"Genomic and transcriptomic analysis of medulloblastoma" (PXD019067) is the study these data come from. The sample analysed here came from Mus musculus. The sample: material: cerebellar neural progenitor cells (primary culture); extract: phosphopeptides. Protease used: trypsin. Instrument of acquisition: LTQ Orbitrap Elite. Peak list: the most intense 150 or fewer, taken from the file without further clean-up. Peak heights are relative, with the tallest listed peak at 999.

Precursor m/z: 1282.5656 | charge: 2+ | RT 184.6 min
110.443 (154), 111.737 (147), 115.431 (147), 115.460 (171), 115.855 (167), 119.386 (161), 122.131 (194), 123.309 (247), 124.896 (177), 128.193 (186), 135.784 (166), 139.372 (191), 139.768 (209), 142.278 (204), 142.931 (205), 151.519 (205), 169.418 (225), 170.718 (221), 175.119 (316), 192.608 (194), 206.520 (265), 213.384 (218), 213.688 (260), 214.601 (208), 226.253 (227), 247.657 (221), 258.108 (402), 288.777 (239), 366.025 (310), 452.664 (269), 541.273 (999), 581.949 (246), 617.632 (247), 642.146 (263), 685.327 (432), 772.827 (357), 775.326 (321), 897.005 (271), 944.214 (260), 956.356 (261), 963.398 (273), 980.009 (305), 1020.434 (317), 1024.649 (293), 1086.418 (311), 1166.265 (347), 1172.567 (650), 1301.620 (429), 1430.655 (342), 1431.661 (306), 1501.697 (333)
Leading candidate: VEQEEAS[Phospho]PLAEETSWLGSPGPDR (probable)
Formula: C106H163N28O44P
Mass error: +2.0 ppm
Share of listed intensity explained: 27%
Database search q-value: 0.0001
Neutral mass: 2563.117 Da
Residues the ladder does not order: V1-L9, T13-L16, G17-S18, P19-D22
Fragment ions:
y1+	175.119
y5+	541.273
y7+	685.327
y11+	1172.567
y12+	1301.620
y13+	1430.655
y13+ iso1	1431.661
y14+	1501.697